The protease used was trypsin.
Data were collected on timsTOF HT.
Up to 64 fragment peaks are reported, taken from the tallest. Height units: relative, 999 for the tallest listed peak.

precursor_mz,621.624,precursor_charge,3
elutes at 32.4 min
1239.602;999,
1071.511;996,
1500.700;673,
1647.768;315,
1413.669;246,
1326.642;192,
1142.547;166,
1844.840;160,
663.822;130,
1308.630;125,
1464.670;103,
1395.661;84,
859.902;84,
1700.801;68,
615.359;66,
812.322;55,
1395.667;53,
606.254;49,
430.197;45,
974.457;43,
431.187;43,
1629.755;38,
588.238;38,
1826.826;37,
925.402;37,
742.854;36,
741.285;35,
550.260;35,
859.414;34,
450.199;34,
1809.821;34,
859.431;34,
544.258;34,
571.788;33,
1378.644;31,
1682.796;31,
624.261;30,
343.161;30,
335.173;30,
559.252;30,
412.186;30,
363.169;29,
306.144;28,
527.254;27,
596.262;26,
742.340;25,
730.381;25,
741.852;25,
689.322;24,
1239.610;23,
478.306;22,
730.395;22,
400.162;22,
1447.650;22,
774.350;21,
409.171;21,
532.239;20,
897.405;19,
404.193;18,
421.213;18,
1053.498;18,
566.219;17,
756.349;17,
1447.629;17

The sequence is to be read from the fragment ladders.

A precursor at m/z 621.624 with charge 3+ means a neutral mass of 1861.850 Da.

y ladder, starting at 19.018 for water plus a proton, read from the C-terminus:
y? 478.306: +459.288 = a stretch that the mass alone does not identify
y? 615.359: +137.053 = H
y? 730.395: +115.036 = D
y? 859.431: +129.036 = E
y? 974.457: +115.026 = D
y? 1071.511: +97.054 = P
y? 1142.547: +71.036 = A
y? 1239.602: +97.055 = P
y? 1326.642: +87.040 = S
y? 1413.669: +87.027 = S
y? 1500.700: +87.031 = S
y? 1647.768: +147.068 = F
Last y ion to MH+: 215.09 = possibly N + T, or Q + S (order not shown)

b ladder, starting at 1.007 for a proton, read from the N-terminus:
b? 363.169: +362.162 = a stretch that the mass alone does not identify
b? 450.199: +87.030 = S
b? 624.261: +174.062 = perhaps S + S

Combined: <gap 215.09>FSSSPAPDEDH<gap 459.288>. These steps give only the mass of each gap.

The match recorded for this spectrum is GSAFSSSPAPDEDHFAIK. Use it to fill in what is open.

GSA accounts for the 215.09 gap (calc. 215.091).
FAIK accounts for the 459.288 gap (calc. 459.285).
Calculated mass 1861.848 Da; observed 1861.850 Da.

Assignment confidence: almost certain, 99%
Peak labels:
478.306,y4
615.359,y5 +H
730.395,y6 +D
859.431,y7 +E
974.457,y8 +D
1071.511,y9 +P
1142.547,y10 +A
1239.602,y11 +P
1326.642,y12 +S
663.822,y12 2+
1413.669,y13 +S
1500.700,y14 +S
1647.768,y15 +F
859.902,y16 2+ +A
363.169,b4
450.199,b5 +S
624.261,b7 +SS
421.213,y7-H2O 2+
1053.498,y9-H2O
527.254,y9-H2O 2+
1308.630,y12-H2O
1395.661,y13-H2O
741.852,y14-H2O 2+
742.340,y14-NH3 2+
1629.755,y15-H2O
1700.801,y16-H2O
606.254,b7-H2O
774.350,b9-H2O
335.173,a4
306.144,internal-SAF
343.161,internal-SSPA
400.162,internal-DHF
409.171,internal-FSSS
741.285,internal-PDEDHF